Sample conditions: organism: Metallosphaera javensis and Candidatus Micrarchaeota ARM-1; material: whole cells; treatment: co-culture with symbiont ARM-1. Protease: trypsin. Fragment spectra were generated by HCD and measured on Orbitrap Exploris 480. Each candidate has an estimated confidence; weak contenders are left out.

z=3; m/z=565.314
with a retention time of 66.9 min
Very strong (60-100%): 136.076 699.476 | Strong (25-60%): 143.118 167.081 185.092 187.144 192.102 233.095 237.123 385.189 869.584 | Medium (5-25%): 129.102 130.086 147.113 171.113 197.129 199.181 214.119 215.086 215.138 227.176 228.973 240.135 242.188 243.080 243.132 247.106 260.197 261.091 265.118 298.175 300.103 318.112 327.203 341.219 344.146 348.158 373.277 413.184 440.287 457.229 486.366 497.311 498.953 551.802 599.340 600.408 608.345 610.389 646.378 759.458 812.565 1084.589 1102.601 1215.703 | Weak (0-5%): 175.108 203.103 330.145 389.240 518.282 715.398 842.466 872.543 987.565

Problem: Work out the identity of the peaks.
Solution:
389.24 → y3
518.28 → y4
646.38 → y5
759.46 → y6
872.54 → y7
987.57 → y8
1102.60 → y9
551.80 → y9^2
608.35 → y10^2
265.12 → b2
243.13 → y2-H2O
1084.59 → y9-H2O
599.34 → y10-H2O^2
247.11 → b2-H2O
348.16 → b3-H2O
237.12 → a2
344.15 → int(IDD)
457.23 → int(IIDD)
136.08 → Y immonium

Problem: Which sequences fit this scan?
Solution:
1) YTTIIDDILKEKEI (0.99)

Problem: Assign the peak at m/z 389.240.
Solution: The annotation at m/z 389.240 is y3, which stands for the last 3 residues (KEI), charge 1+.